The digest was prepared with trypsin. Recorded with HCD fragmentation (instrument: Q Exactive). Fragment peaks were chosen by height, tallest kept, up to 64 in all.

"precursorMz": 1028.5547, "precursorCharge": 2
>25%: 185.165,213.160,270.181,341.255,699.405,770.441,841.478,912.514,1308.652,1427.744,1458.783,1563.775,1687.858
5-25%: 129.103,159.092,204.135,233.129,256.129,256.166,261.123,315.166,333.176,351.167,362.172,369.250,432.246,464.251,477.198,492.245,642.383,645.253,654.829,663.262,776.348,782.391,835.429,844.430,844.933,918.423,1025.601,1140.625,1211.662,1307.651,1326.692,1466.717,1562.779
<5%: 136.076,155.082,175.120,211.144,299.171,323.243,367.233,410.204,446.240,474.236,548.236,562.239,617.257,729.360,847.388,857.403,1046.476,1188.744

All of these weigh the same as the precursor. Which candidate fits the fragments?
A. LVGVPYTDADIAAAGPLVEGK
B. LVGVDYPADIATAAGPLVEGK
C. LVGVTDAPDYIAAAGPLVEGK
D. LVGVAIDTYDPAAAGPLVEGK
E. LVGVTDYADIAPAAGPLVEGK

A, sequence LVGVPYTDADIAAAGPLVEGK. Matched b and y fragment ions: 18 for A, 12 for B, 14 for C, 13 for D and 12 for E.

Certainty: 99%
Peaks accounted for:
- y1-H2O, 129.103
- immonium Y, 136.076
- int GP, 155.082
- a2, 185.165
- y2, 204.135
- int PL, 211.144
- b2, 213.160
- int PY-CO, 233.129
- int VGV, 256.166
- int PY, 261.123
- b3, 270.181
- y3-H2O, 315.166
- y3, 333.176
- a4, 341.255
- int PYT, 362.172
- int GPLV, 367.233
- b4, 369.250
- y4, 432.246
- int PYTD, 477.198
- int PYTDA, 548.236
- y6, 642.383
- int PYTDAD, 663.262
- y7, 699.405
- y8, 770.441
- y17-H2O²⁺, 835.429
- y9, 841.478
- y17²⁺, 844.430
- y17²⁺ iso1, 844.933
- y10, 912.514
- y11, 1025.601
- y12, 1140.625
- y13, 1211.662
- y14, 1326.692
- y15, 1427.744
- y17, 1687.858